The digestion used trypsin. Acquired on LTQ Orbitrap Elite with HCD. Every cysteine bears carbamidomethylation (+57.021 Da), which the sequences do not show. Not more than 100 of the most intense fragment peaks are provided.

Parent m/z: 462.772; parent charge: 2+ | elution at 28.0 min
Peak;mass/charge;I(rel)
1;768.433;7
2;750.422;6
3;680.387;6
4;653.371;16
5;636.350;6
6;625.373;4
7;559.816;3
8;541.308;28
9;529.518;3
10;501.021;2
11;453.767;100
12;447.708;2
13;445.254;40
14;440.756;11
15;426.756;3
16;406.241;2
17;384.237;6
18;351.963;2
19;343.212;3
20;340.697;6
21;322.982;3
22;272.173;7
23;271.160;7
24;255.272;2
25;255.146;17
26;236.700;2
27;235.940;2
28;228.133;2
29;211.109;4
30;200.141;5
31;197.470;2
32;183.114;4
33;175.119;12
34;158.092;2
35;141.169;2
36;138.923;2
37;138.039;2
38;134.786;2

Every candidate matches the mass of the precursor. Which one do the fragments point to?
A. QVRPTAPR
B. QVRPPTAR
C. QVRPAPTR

QVRPTAPR (A).

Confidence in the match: fairly confident
What each peak is: 158.092 [y1-NH3]; 175.119 [y1]; 200.141 [a2]; 211.109 [b2-NH3]; 228.133 [b2]; 255.146 [y2-NH3]; 271.160 [y5++]; 272.173 [y2]; 340.697 [y6-NH3++]; 343.212 [y3]; 384.237 [b3]; 453.767 [parent-H2O++]; 541.308 [y5]; 636.350 [b6-NH3]; 653.371 [b6]; 680.387 [y6-NH3]; 750.422 [b7]